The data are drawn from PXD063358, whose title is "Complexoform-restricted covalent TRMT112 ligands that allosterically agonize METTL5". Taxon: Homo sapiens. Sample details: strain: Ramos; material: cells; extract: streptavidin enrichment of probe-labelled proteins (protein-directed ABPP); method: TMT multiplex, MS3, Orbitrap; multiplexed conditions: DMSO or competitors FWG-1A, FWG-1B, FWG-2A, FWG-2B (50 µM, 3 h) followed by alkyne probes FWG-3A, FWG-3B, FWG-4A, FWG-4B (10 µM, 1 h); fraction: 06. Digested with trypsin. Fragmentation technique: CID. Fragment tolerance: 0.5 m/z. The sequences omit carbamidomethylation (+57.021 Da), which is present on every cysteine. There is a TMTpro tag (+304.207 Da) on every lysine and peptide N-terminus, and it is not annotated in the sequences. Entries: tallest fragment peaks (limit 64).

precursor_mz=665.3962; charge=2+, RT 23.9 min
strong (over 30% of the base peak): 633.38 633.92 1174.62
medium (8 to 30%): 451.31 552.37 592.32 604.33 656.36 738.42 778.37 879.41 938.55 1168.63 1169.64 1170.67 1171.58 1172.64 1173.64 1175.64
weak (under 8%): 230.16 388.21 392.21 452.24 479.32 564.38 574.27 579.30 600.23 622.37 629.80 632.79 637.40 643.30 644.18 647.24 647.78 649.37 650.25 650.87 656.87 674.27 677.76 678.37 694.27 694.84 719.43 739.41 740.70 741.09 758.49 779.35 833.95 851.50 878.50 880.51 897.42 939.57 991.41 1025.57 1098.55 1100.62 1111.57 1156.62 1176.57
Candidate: SSLDATK
Match confidence: probable, 90%
Mass error: -1.4 ppm | Matched intensity: 22% | Bond coverage: 5 of 6 | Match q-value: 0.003 | Protein's organism: Homo sapiens | Neutral mass: 1328.778 Da
Marked peaks: y2 552.37; y4 738.42; y6 938.55; b1 392.21; b2 479.32; b3 592.32; b5 778.37; b6 879.41; b3-H2O 574.27; a3 564.38; y1 or a2 451.31; precursor-H2O++ 656.36; y4 M+1 739.41; b5 M+1 779.35; b6 M+1 880.51; y6 M+1 939.57